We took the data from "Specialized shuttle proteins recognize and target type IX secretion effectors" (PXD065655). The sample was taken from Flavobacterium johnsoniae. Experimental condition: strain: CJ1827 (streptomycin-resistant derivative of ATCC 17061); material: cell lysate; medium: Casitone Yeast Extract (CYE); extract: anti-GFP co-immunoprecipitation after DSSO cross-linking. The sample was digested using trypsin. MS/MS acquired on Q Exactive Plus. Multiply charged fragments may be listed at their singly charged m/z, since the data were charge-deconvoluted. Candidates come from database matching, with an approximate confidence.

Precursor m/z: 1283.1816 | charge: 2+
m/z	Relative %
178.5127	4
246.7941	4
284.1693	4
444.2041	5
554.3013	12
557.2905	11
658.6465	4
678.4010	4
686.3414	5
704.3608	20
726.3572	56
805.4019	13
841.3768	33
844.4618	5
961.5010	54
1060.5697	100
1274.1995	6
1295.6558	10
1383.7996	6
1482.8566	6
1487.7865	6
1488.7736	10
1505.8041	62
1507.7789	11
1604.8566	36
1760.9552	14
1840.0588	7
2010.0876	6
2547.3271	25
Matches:
1. KGEELFTGVVPILVELDGDVNGHK [confident, 99%]
Monoisotopic mass: 2564.3486 Da; Precursor mass error: +0.0 ppm; Backbone bonds with an ion: 13 of 23; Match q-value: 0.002; Source protein: Green fluorescent protein (GFP, P42212); Species: Aequorea victoria; Cleavage: one end was not made by the enzyme; Stretches of unproven order: K1-E4, G8-V9, P11-I12, E15-L16, G18-D19, V20-G22, H23-K24
Peak identities: y2 284.1693, y5 554.3013, y7 726.3572, y8 841.3768, y12 1295.6558, y14 1505.8041, y15 1604.8566, y17 1760.9552, b4 444.2041, b5 557.2905, b6 704.3608, b7 805.4019, b9 961.5010, b10 1060.5697, b13 1383.7996, b14 1482.8566, y14-H2O 1487.7865, y14-NH3 1488.7736, b6-H2O 686.3414, precursor-H2O++ 1274.1995